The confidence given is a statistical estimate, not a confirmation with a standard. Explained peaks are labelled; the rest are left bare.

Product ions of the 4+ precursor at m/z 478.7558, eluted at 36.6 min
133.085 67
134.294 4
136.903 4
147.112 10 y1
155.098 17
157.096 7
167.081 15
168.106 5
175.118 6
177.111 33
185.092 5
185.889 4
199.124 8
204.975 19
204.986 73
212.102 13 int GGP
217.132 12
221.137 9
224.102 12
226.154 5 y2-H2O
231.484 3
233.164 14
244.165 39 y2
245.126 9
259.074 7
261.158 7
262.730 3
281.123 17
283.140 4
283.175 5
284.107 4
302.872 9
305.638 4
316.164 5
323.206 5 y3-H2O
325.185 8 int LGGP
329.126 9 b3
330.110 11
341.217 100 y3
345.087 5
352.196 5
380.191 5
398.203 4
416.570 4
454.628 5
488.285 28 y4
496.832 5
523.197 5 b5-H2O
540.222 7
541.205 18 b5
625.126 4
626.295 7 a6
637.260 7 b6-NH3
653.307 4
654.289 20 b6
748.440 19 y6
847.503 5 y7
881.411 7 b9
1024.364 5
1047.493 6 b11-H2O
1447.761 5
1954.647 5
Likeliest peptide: C(+57.02)PAPN(+0.98)LLGGPSVFIFPPK
Confidence: 0.80
Also possible: none of these, probability 0.20

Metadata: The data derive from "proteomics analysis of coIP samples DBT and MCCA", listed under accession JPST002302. Material from Mus musculus was analysed. Protease: trypsin. For these measurements the instrument was Q Exactive and fragmentation was done by HCD.